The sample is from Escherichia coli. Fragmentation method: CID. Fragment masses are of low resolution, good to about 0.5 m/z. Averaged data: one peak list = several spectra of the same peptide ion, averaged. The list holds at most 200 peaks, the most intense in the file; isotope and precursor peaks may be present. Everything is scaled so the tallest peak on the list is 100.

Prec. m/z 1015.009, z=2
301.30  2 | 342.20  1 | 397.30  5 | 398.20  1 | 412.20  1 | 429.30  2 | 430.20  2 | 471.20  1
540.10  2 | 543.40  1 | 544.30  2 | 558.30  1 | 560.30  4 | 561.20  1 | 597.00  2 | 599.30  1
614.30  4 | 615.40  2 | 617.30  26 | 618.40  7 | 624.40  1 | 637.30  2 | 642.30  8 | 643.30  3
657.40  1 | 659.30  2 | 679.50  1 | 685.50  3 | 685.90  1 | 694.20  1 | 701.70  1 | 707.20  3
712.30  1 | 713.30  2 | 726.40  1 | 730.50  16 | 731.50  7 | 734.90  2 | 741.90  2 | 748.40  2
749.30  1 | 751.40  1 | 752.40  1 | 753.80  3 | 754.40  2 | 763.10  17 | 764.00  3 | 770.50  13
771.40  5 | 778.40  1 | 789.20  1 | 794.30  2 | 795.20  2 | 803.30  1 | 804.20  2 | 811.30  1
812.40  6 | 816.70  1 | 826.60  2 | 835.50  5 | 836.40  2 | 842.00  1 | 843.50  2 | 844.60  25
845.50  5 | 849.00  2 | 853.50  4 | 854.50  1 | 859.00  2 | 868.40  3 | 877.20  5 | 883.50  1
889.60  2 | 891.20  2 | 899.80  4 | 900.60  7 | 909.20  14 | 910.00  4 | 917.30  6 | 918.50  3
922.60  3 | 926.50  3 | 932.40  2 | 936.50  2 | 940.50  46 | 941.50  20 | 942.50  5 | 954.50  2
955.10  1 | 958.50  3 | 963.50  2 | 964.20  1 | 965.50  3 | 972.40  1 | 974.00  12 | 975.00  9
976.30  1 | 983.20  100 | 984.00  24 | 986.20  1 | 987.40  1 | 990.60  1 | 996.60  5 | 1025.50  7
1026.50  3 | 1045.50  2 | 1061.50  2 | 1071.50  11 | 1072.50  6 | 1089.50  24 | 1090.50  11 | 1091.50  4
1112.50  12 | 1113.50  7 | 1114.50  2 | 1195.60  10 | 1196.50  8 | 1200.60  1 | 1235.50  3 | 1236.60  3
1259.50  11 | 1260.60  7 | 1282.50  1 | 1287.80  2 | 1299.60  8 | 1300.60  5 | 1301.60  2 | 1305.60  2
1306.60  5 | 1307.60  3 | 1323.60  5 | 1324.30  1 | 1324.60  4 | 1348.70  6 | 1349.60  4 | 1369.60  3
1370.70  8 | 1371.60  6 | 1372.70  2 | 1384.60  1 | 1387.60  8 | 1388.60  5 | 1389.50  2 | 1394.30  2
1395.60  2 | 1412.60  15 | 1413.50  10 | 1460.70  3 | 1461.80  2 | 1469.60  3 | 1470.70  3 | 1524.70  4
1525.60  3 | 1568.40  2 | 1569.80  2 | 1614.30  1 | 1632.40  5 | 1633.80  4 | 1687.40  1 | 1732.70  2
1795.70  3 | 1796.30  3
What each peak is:
mz,ion
397.30,y(3)
398.20,y(3) iso1
560.30,y(4)
561.20,y(4) iso1
614.30,a(5)
617.30,y(5)
618.40,y(5) iso1
642.30,b(5)
643.30,b(5) iso1
730.50,y(6)
731.50,y(6) iso1
763.10,y(13)^2
770.50,b(6)
771.40,b(6) iso1
843.50,y(7)
844.60,y(14)^2
909.20,y(15)^2
917.30,b(7)
922.60,y(8)-18
940.50,y(8)
941.50,y(8) iso1
1071.50,b(9)-18
1089.50,b(9)
1090.50,b(9) iso1
1112.50,y(10)
1113.50,y(10) iso1
1259.50,y(11)
1260.60,y(11) iso1
1299.60,b(11)
1300.60,b(11) iso1
1369.60,y(12)-18
1370.70,y(12)-17
1371.60,y(12)-17 iso1
1387.60,y(12)
1388.60,y(12) iso1
1412.60,b(12)
1413.50,b(12) iso1
1469.60,b(13)
1470.70,b(13) iso1
1524.70,y(13)
1525.60,y(13) iso1
1795.70,b(15)
Candidate: LVEYHQM(ox)TAPLIGYYSK [0.99]
Matched intensity: 48%
Bond coverage: 13 of 16
Taxon: Escherichia coli
Order taken from the database: L1-V2, T8-A9, S16-K17